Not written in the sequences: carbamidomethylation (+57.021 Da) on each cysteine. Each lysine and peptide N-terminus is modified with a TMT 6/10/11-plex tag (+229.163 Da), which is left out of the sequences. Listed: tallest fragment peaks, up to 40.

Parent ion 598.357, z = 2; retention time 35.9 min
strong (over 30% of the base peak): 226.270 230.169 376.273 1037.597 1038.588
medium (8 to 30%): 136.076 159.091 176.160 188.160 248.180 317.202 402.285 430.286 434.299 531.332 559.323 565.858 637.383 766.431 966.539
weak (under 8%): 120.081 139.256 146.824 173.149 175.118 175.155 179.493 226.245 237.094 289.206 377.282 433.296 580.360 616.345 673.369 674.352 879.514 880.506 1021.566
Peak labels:
imm(F)	120.081
tag ion	230.169
a1	289.206
b1	317.202
y1	376.273
a2	402.285
b2	430.286
a3	531.332
b3	559.323
y3	580.360
b4	616.345
y4	637.383
b5	673.369
y5	766.431
y6	879.514
Putative peptide: SLEGGFK
Confidence: 0.99
Chemical formula: C49[13C]8H92N10[15N]2O15 | Monoisotopic mass: 1194.7014 Da | Share of listed intensity explained: 49% | Bonds covered: 6 of 6 | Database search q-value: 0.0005 | Protein: Pogo transposable element with ZNF domain (POGZ, Q7Z3K3) | Protein's organism: Homo sapiens | Neutral mass: 1194.699 Da | Residues the ladder does not order: none

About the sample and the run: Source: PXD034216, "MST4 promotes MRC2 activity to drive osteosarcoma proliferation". Material from Homo sapiens was analysed. Recorded for this sample: strain: SaOS-2; material: osteosarcoma cells; tmt mix: MST4 overexpression and empty vector control, three replicates each. Protease: trypsin. Acquisition details: instrument Orbitrap Fusion, fragmentation HCD.